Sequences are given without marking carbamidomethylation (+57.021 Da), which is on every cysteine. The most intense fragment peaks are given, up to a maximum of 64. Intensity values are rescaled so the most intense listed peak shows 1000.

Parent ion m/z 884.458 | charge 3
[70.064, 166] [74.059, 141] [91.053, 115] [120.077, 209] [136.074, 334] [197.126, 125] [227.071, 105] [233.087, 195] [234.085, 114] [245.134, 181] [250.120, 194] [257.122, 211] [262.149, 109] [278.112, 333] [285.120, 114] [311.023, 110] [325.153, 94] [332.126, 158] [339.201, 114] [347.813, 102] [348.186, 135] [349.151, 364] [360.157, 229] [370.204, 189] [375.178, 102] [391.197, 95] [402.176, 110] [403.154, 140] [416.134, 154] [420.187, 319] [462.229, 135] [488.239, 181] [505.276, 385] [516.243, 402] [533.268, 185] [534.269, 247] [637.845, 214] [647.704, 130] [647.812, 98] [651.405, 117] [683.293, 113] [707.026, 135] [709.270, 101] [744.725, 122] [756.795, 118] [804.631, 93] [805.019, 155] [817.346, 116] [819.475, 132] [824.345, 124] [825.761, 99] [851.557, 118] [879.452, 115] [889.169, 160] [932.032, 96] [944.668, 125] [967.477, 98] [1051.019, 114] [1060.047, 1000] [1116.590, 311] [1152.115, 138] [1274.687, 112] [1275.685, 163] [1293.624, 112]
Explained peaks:
819.475	y(7)
1274.687	y(12)
637.845	y(12)^2
1060.047	y(20)^2
1116.590	y(21)^2
1152.115	y(22)^2
278.112	b(2)
349.151	b(3)
420.187	b(4)
533.268	b(5)
1051.019	y(20)-H2O^2
332.126	b(3)-NH3
402.176	b(4)-H2O
403.154	b(4)-NH3
516.243	b(5)-NH3
250.120	a(2)
505.276	a(5)
257.122	internal-NAA
360.157	internal-PFD
70.064	Imm-P
74.059	Imm-T
136.074	Imm-Y
1275.685	y(12) isotope
Sequence: YNAALPFDEGVSLPEGATPLHTVPR (90%)
Calculated monoisotopic mass: 2650.3391 Da
Explained intensity: 53%
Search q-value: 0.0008
From protein: Threonine synthase (thrC, I3R8R5)
Residues: 69-93

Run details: The material is from Haloferax mediterranei ATCC 33500. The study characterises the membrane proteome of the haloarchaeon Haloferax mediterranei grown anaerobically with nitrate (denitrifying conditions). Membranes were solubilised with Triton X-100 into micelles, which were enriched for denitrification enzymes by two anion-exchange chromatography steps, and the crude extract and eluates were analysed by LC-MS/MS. Conditions of this sample: strain: R-4 (ATCC 33500); material: membrane fraction (detergent micelles); genotype: wild type; treatment: anaerobic with 50 mM nitrate (denitrifying); time: 6 days anaerobic incubation; medium: 20% salt water with 0.5% yeast extract; extract: Triton X-100 solubilised membrane proteins; method: reversed-phase peptide LC, positive ESI QTOF, Auto MS/MS. Protease used: trypsin. Fragmentation | CID.